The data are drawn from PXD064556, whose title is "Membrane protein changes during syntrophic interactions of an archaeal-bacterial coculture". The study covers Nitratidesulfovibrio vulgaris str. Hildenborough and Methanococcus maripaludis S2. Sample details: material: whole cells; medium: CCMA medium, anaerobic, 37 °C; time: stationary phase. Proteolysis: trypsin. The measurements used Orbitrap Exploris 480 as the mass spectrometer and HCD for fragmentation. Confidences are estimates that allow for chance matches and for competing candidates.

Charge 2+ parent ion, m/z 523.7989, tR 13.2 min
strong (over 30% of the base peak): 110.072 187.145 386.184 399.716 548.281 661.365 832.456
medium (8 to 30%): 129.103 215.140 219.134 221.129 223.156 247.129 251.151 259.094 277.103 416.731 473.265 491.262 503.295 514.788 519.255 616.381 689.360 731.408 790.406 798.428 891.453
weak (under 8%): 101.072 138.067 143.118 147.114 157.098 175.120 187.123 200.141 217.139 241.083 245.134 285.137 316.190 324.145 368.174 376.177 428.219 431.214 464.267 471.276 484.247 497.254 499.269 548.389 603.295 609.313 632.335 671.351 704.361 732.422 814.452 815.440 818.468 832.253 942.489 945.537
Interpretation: TLTDIAREK (very strong, 99%)
PTMs: none
Chemical formula: C44H79N13O16
Matched intensity: 36%
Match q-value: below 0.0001
From protein: Universal stress protein (Usp) (MMP0585, Q6LZN9)
Taxon: Methanococcus maripaludis
Neutral mass: 1045.583 Da
Residues whose order the peaks leave open: A6-E8
Fragment annotation: 129.10 is y1-H2O, 147.11 is y1, 187.15 is a2, 215.14 is b2, 316.19 is b3, 416.73 is y7 2+, 431.21 is b4, 464.27 is y8-H2O 2+, 503.30 is y4, 514.79 is precursor-H2O 2+, 616.38 is y5, 731.41 is y6, 814.45 is y7-H2O, 832.46 is y7, 945.54 is y8
Apparently also in the isolation window: GVTTGISAADR, charge 2, m/z 524.28; its peaks: 157.10 is b2, 175.12 is y1, 519.26 is y5, 632.34 is y6, 689.36 is y7, 790.41 is y8, 891.45 is y9